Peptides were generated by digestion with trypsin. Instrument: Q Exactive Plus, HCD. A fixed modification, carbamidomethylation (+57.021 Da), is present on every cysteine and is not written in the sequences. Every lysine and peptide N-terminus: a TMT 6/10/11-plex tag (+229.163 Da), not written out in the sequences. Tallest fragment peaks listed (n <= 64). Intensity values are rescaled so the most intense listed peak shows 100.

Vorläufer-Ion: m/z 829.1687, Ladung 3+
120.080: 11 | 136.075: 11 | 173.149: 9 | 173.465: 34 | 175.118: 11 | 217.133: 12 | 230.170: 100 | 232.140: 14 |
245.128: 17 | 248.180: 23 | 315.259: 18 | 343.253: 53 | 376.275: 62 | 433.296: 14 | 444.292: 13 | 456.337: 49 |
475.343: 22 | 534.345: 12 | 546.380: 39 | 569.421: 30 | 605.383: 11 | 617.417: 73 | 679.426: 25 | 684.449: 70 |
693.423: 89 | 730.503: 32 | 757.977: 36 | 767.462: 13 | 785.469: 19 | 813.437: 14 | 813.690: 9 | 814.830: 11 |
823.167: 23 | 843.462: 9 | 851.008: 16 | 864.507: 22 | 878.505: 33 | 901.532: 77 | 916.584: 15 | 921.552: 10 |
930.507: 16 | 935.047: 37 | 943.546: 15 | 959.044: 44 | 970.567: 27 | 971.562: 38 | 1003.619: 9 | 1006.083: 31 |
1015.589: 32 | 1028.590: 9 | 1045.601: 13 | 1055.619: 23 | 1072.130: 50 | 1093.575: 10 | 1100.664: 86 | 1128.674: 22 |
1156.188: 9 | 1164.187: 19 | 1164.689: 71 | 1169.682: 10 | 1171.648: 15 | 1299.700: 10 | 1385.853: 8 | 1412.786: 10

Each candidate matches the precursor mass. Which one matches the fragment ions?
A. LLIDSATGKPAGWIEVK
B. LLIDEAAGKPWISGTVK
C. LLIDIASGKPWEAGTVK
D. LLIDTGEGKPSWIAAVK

D fits best.

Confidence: secure, 99%
Peak labels: 230.170 is tag ion; 315.259 is a1+; 343.253 is b1+; 376.275 is y1+; 456.337 is b2+; 475.343 is y2+; 546.380 is y3+; 569.421 is b3+; 617.417 is y4+; 684.449 is b4+; 693.423 is b9++; 730.503 is y5+; 757.977 is y10++; 785.469 is b11++; 823.167 is parent-H2O+++; 851.008 is y12++; 878.505 is b12++; 901.532 is y13++; 916.584 is y6+; 935.047 is b13++; 959.044 is y14++; 970.567 is b14++; 971.562 is b7+; 1003.619 is y7+; 1006.083 is b15++; 1015.589 is y15++; 1028.590 is b8+; 1055.619 is b16++; 1072.130 is y16++; 1100.664 is y8+